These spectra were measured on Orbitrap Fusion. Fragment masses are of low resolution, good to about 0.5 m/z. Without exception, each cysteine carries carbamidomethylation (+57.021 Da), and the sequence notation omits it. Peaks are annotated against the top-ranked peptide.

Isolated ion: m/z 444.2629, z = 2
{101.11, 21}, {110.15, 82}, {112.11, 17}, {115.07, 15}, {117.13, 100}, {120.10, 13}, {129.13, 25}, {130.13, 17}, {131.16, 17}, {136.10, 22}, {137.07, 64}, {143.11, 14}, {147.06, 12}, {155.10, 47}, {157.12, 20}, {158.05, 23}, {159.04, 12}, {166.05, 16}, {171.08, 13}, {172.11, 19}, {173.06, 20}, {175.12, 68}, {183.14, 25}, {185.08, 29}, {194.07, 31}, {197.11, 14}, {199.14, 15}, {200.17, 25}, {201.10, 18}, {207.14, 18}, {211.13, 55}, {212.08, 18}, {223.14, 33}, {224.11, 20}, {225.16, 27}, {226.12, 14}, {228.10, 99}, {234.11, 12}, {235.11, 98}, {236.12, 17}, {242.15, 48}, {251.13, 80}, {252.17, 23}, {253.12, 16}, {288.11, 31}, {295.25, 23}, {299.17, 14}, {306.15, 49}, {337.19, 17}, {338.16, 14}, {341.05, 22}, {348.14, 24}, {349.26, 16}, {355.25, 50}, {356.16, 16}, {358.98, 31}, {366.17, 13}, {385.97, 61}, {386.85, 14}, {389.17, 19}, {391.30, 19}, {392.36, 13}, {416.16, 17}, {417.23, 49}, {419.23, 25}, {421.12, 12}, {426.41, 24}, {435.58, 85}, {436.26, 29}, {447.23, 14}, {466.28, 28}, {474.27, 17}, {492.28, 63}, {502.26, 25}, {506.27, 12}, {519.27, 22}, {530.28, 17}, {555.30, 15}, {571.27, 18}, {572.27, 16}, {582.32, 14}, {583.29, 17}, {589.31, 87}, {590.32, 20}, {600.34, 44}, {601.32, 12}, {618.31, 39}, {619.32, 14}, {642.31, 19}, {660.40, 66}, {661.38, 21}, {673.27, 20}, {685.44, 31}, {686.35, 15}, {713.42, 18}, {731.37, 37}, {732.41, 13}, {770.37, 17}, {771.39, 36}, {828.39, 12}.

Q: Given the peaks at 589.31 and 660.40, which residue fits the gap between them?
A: For a gap of 71.09, the match is alanine (A), with residue mass 71.04.

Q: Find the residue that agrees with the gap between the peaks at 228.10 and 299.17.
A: Gap: 71.07 | Match: alanine (A) | Residue mass: 71.04

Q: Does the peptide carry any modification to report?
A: Yes. To be listed: a heavy SILAC label on K8.

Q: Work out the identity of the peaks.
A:
y1	155.10
y2	242.15
y3	355.25
y4	492.28
y5	589.31
y6	660.40
b2	228.10
b3	299.17
y1-H2O	137.07
y2-NH3	225.16
y3-H2O	337.19
y4-H2O	474.27
b2-NH3	211.13
a2	200.17
parent-H2O^2	435.58
imm(H)	110.15
y3+i	356.16
y5+i	590.32
y6+i	661.38

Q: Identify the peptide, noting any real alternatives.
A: VQAPHLSK[Label:13C(6)15N(2)]
Assignment confidence: 99%